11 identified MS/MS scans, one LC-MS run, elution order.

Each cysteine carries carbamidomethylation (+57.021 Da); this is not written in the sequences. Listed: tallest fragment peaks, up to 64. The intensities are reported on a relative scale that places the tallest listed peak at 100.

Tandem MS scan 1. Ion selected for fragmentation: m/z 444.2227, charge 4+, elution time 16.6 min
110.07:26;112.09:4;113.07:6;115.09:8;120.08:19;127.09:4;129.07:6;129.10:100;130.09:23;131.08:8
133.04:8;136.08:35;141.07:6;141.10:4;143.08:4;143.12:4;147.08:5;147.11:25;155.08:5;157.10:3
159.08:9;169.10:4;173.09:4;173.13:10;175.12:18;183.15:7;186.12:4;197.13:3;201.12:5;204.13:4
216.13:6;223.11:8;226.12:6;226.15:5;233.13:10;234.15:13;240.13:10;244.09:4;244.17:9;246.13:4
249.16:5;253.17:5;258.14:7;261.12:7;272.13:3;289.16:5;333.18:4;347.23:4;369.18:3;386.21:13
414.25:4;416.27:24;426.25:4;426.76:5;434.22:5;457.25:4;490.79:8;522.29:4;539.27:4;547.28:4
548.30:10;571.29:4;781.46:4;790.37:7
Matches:
- SSYLVMHQRTHTGEK: good
Monoisotopic mass: 1772.8628 Da
Observed mass: 1772.862 Da
Fragment annotation:
  147.11 y1
  333.18 y3
  434.22 y4
  571.29 y5
  547.28 y9 2+
  129.10 y1-H2O
  130.09 y1-NH3
  258.14 y2-H2O
  147.08 a2
  386.21 internal-QRT
  110.07 H immonium
  112.09 R-NH3 immonium
  136.08 Y immonium

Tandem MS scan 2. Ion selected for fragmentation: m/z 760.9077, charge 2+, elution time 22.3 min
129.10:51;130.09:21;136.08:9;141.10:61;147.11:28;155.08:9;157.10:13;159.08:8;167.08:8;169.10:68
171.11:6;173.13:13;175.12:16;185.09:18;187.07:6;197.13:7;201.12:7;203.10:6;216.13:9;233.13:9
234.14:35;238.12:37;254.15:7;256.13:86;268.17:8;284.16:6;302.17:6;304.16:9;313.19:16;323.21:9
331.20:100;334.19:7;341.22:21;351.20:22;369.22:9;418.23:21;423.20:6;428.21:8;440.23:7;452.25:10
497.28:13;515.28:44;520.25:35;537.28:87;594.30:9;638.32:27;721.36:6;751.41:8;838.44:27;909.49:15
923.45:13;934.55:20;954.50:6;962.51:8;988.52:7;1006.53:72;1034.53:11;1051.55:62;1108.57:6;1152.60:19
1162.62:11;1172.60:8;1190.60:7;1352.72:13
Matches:
- PASLTPPRADPSPSK: firm
Monoisotopic mass: 1519.7995 Da
Observed mass: 1519.801 Da
Fragment annotation:
  147.11 y1
  234.14 y2
  331.20 y3
  418.23 y4
  515.28 y5
  954.50 y9
  1051.55 y10
  1152.60 y11
  1352.72 y13
  169.10 b2
  256.13 b3
  369.22 b4
  1006.53 b10
  129.10 y1-H2O
  130.09 y1-NH3
  216.13 y2-H2O
  313.19 y3-H2O
  497.28 y5-H2O
  1034.53 y10-NH3
  238.12 b3-H2O
  351.20 b4-H2O
  452.25 b5-H2O
  988.52 b10-H2O
  1172.60 b12-H2O
  141.10 a2
  341.22 a4
  157.10 internal-PS-CO
  159.08 internal-AS
  167.08 internal-PS-H2O
  173.13 internal-SL-CO
  185.09 internal-PS
  187.07 internal-AD
  201.12 internal-SL
  284.16 internal-SLT-H2O
  302.17 internal-SLT
  440.23 internal-PRAD
  537.28 internal-PPRAD

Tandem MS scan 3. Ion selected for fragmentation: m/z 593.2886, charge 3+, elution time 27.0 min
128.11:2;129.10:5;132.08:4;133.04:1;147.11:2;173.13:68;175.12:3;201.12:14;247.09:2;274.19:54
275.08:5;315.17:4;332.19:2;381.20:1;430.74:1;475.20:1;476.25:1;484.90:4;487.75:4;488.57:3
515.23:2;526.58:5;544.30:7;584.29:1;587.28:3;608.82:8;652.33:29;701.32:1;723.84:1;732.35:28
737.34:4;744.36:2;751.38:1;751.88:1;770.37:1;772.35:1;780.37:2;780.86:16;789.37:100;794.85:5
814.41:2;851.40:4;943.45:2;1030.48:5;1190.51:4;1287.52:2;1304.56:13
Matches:
- SINCSELNVRESDVR: firm
Monoisotopic mass: 1776.8425 Da
Observed mass: 1776.844 Da
Fragment annotation:
  175.12 y1
  274.19 y2
  476.25 y4
  381.20 y6 2+
  430.74 y7 2+
  487.75 y8 2+
  544.30 y9 2+
  608.82 y10 2+
  652.33 y11 2+
  732.35 y12 2+
  488.57 y12 3+
  789.37 y13 2+
  526.58 y13 3+
  201.12 b2
  315.17 b3
  475.20 b4
  587.28 b10 2+
  744.36 y6-NH3
  723.84 y12-NH3 2+
  780.37 y13-H2O 2+
  780.86 y13-NH3 2+
  173.13 a2
  247.09 internal-NC-CO
  275.08 internal-NC
  133.04 C(cam) immonium

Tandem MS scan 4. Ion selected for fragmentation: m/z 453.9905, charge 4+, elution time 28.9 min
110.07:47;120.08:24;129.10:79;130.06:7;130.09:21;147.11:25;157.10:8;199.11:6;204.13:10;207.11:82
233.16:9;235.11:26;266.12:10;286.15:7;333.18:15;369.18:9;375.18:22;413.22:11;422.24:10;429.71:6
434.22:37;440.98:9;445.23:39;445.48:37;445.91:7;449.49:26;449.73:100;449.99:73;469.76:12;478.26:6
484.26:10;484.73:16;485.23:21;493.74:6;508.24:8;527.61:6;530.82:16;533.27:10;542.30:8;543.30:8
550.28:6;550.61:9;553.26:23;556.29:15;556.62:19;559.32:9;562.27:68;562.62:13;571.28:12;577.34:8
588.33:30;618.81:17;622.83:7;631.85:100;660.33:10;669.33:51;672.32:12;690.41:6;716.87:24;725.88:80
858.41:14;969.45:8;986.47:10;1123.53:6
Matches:
- KSFLTIHQWTHTGEK: firm
Monoisotopic mass: 1811.9319 Da
Observed mass: 1811.933 Da
Fragment annotation:
  147.11 y1
  333.18 y3
  434.22 y4
  571.28 y5
  286.15 y5 2+
  858.41 y7
  429.71 y7 2+
  986.47 y8
  493.74 y8 2+
  1123.53 y9
  562.27 y9 2+
  375.18 y9 3+
  618.81 y10 2+
  669.33 y11 2+
  725.88 y12 2+
  484.26 y12 3+
  533.27 y13 3+
  577.34 b5
  690.41 b6
  556.29 b14 3+
  129.10 y1-H2O
  130.09 y1-NH3
  969.45 y8-NH3
  484.73 y8-H2O 2+
  485.23 y8-NH3 2+
  660.33 y11-H2O 2+
  716.87 y12-H2O 2+
  199.11 b2-NH3
  559.32 b5-H2O
  469.76 b8-NH3 2+
  449.49 parent-H2O 4+
  449.73 parent-NH3 4+
  207.11 internal-SF-CO
  235.11 internal-SF
  266.12 internal-HQ
  110.07 H immonium
  120.08 F immonium
  449.99 parent-NH3 4+ isotope
  556.62 b14 3+ isotope

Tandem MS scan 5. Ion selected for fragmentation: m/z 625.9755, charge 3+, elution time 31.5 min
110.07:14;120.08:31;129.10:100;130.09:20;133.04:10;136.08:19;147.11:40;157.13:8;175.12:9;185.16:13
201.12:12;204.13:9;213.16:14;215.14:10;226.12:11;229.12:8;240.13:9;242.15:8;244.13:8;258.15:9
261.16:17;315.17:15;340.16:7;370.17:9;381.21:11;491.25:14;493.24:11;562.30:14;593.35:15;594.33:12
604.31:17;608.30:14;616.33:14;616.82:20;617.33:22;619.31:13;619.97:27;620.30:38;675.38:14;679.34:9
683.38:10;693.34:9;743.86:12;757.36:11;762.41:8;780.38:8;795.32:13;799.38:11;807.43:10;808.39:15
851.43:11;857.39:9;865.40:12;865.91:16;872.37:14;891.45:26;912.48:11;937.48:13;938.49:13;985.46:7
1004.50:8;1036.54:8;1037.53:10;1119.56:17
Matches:
- YREILSELDEHTENK: firm
Monoisotopic mass: 1874.9010 Da
Observed mass: 1874.905 Da
Fragment annotation:
  147.11 y1
  261.16 y2
  491.25 y4
  757.36 y6
  872.37 y7
  985.46 y8
  493.24 y8 2+
  562.30 b4
  675.38 b5
  762.41 b6
  891.45 b7
  1119.56 b9
  693.34 b11 2+
  743.86 b12 2+
  808.39 b13 2+
  865.40 b14 2+
  129.10 y1-H2O
  130.09 y1-NH3
  244.13 y2-NH3
  370.17 y6-H2O 2+
  799.38 b13-H2O 2+
  619.97 parent-H2O 3+
  620.30 parent-NH3 3+
  201.12 internal-LS
  229.12 internal-LD
  110.07 H immonium
  136.08 Y immonium
  865.91 b14 2+ isotope

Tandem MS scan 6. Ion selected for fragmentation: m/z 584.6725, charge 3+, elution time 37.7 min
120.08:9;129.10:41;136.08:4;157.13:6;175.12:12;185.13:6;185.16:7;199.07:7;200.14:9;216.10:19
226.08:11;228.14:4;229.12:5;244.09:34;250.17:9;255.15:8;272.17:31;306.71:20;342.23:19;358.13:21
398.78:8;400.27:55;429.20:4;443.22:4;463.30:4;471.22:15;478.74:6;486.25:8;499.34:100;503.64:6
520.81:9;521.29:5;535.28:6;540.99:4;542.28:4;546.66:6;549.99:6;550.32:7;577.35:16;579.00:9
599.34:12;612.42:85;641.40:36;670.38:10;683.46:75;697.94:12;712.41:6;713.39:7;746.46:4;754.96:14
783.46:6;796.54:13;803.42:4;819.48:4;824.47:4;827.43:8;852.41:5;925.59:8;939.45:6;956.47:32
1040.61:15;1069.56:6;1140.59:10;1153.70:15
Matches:
- NENIKLDELALVKPR: firm
Monoisotopic mass: 1750.9941 Da
Observed mass: 1750.996 Da
Fragment annotation:
  175.12 y1
  272.17 y2
  400.27 y3
  499.34 y4
  250.17 y4 2+
  612.42 y5
  306.71 y5 2+
  683.46 y6
  342.23 y6 2+
  796.54 y7
  398.78 y7 2+
  925.59 y8
  463.30 y8 2+
  1040.61 y9
  520.81 y9 2+
  1153.70 y10
  577.35 y10 2+
  641.40 y11 2+
  697.94 y12 2+
  754.96 y13 2+
  503.64 y13 3+
  819.48 y14 2+
  546.66 y14 3+
  244.09 b2
  358.13 b3
  471.22 b4
  712.41 b6
  827.43 b7
  956.47 b8
  478.74 b8 2+
  1069.56 b9
  535.28 b9 2+
  1140.59 b10
  255.15 y2-NH3
  746.46 y13-NH3 2+
  226.08 b2-H2O
  939.45 b8-NH3
  216.10 a2
  443.22 a4
  579.00 parent-NH3 3+
  157.13 internal-LA-CO
  185.13 internal-LA
  200.14 internal-NI-CO
  228.14 internal-NI
  229.12 internal-LD
  429.20 internal-DELA
  486.25 internal-KLDE

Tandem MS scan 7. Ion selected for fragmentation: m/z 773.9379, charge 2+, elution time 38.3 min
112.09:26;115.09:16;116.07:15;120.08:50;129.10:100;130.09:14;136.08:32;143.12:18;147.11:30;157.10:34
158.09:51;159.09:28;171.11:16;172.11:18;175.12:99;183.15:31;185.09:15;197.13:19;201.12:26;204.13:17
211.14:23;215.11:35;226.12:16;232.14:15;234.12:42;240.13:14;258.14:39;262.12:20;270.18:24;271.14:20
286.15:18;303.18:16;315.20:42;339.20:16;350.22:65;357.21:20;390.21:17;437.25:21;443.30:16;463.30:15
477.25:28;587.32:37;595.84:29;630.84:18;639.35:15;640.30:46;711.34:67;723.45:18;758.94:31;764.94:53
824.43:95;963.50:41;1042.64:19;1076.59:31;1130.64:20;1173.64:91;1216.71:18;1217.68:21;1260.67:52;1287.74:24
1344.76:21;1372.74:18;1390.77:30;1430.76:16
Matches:
- VGISPLRLAYSSAGR: firm
Monoisotopic mass: 1545.8627 Da
Observed mass: 1545.861 Da
Fragment annotation:
  175.12 y1
  232.14 y2
  303.18 y3
  390.21 y4
  477.25 y5
  640.30 y6
  711.34 y7
  824.43 y8
  595.84 y11 2+
  639.35 y12 2+
  1390.77 y13
  157.10 b2
  270.18 b3
  357.21 b4
  723.45 b7
  1372.74 b14
  158.09 y1-NH3
  215.11 y2-NH3
  286.15 y3-NH3
  963.50 y9-NH3
  1076.59 y10-NH3
  1173.64 y11-NH3
  587.32 y11-NH3 2+
  1260.67 y12-NH3
  630.84 y12-NH3 2+
  1430.76 y14-NH3
  339.20 b4-H2O
  129.10 a2
  1344.76 a14
  764.94 parent-H2O 2+
  143.12 internal-GI-CO
  171.11 internal-GI
  183.15 internal-PL-CO
  185.09 internal-SP
  201.12 internal-IS
  211.14 internal-PL
  240.13 internal-GIS-H2O
  258.14 internal-GIS
  112.09 R-NH3 immonium
  136.08 Y immonium

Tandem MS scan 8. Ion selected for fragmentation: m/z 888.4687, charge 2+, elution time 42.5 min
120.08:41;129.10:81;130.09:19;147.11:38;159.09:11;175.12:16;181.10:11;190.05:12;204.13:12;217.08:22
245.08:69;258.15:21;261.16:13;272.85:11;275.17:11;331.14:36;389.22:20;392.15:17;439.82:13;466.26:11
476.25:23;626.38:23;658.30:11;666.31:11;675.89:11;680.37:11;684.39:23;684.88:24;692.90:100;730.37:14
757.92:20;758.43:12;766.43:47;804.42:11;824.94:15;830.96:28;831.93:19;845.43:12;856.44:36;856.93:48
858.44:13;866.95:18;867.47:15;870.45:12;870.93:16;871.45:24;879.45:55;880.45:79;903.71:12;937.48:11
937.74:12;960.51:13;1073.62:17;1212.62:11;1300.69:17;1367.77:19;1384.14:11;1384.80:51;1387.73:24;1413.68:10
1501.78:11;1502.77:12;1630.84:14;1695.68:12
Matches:
- DEFPTILRLSQSNQK: firm
Monoisotopic mass: 1774.9214 Da
Observed mass: 1774.923 Da
Fragment annotation:
  147.11 y1
  275.17 y2
  389.22 y3
  476.25 y4
  804.42 y7
  960.51 y8
  1073.62 y9
  1384.80 y12
  692.90 y12 2+
  766.43 y13 2+
  830.96 y14 2+
  245.08 b2
  392.15 b3
  1300.69 b11
  1387.73 b12
  1501.78 b13
  129.10 y1-H2O
  130.09 y1-NH3
  258.15 y2-NH3
  1367.77 y12-NH3
  684.39 y12-NH3 2+
  757.92 y13-NH3 2+
  217.08 a2
  879.45 parent-H2O 2+
  120.08 F immonium

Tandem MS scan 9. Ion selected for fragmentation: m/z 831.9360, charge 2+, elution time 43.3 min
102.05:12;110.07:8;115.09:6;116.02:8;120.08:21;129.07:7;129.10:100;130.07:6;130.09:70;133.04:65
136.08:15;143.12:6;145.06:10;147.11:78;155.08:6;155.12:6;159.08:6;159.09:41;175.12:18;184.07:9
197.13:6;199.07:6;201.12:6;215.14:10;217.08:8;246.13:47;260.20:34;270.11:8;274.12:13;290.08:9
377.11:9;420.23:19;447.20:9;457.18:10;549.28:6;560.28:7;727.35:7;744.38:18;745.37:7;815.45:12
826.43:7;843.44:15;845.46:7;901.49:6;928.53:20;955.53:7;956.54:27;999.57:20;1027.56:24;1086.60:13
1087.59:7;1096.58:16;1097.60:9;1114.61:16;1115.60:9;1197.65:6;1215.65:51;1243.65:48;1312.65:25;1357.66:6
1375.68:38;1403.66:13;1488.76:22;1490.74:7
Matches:
- GSGSWIRVLASECIK: firm
Monoisotopic mass: 1661.8559 Da
Observed mass: 1661.857 Da
Fragment annotation:
  147.11 y1
  260.20 y2
  420.23 y3
  549.28 y4
  145.06 b2
  744.38 b7
  843.44 b8
  956.54 b9
  1027.56 b10
  1114.61 b11
  1243.65 b12
  1403.66 b13
  129.10 y1-H2O
  130.09 y1-NH3
  901.49 y8-H2O
  184.07 b3-H2O
  457.18 b5-H2O
  727.35 b7-NH3
  826.43 b8-NH3
  1096.58 b11-H2O
  815.45 a8
  928.53 a9
  999.57 a10
  1086.60 a11
  1215.65 a12
  1375.68 a13
  159.08 internal-AS
  199.07 internal-SE-H2O
  217.08 internal-SE
  274.12 internal-SW
  290.08 internal-EC
  377.11 internal-SEC
  102.05 E immonium
  133.04 C(cam) immonium
  159.09 W immonium

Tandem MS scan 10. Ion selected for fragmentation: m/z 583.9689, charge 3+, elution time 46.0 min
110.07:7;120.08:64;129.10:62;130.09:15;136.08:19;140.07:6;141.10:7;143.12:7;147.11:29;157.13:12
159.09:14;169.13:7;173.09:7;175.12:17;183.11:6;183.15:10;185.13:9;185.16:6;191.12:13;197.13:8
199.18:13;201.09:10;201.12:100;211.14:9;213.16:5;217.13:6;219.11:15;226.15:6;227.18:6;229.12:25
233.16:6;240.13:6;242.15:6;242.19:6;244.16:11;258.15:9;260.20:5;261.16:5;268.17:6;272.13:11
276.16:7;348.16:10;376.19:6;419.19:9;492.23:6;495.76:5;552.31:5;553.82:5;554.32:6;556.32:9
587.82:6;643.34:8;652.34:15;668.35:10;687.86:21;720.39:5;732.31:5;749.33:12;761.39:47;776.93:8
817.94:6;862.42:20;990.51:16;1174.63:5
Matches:
- DIFAEALKIQESEEK: firm
Monoisotopic mass: 1748.8832 Da
Observed mass: 1748.885 Da
Fragment annotation:
  147.11 y1
  276.16 y2
  492.23 y4
  749.33 y6
  862.42 y7
  990.51 y8
  495.76 y8 2+
  552.31 y9 2+
  1174.63 y10
  587.82 y10 2+
  652.34 y11 2+
  687.86 y12 2+
  761.39 y13 2+
  817.94 y14 2+
  229.12 b2
  376.19 b3
  129.10 y1-H2O
  130.09 y1-NH3
  258.15 y2-H2O
  732.31 y6-NH3
  556.32 b10-H2O 2+
  201.12 a2
  157.13 internal-AL-CO
  185.13 internal-AL
  191.12 internal-FA-CO
  219.11 internal-FA
  242.15 internal-IQ
  242.19 internal-LK
  272.13 internal-AEA
  348.16 internal-FAE
  419.19 internal-FAEA
  120.08 F immonium

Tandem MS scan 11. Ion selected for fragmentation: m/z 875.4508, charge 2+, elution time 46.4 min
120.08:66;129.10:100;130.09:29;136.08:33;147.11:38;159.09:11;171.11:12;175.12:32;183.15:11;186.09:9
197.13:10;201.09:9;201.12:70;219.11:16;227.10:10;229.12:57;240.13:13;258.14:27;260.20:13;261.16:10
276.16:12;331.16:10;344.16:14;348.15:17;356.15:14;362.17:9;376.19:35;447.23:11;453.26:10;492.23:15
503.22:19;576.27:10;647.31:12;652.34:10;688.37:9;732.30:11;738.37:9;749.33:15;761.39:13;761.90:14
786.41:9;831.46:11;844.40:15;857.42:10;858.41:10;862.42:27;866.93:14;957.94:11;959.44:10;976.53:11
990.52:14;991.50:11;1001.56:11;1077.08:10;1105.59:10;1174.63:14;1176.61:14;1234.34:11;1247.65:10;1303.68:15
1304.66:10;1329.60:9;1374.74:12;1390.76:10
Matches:
- DIFAEALKIQESEEK: firm
Monoisotopic mass: 1748.8832 Da
Observed mass: 1748.887 Da
Fragment annotation:
  147.11 y1
  276.16 y2
  492.23 y4
  749.33 y6
  862.42 y7
  990.52 y8
  1174.63 y10
  1303.68 y11
  652.34 y11 2+
  1374.74 y12
  761.39 y13 2+
  229.12 b2
  376.19 b3
  447.23 b4
  576.27 b5
  647.31 b6
  1001.56 b9
  129.10 y1-H2O
  130.09 y1-NH3
  258.14 y2-H2O
  732.30 y6-NH3
  844.40 y7-H2O
  201.12 a2
  866.93 parent-NH3 2+
  201.09 internal-AE
  219.11 internal-FA
  261.16 internal-IF
  348.15 internal-FAE
  120.08 F immonium

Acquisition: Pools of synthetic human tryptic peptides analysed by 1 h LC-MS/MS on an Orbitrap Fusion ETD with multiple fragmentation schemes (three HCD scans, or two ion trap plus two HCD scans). Conditions of this sample: run type: standard. Fragmentation was done with HCD. The sample consists of synthetic peptides.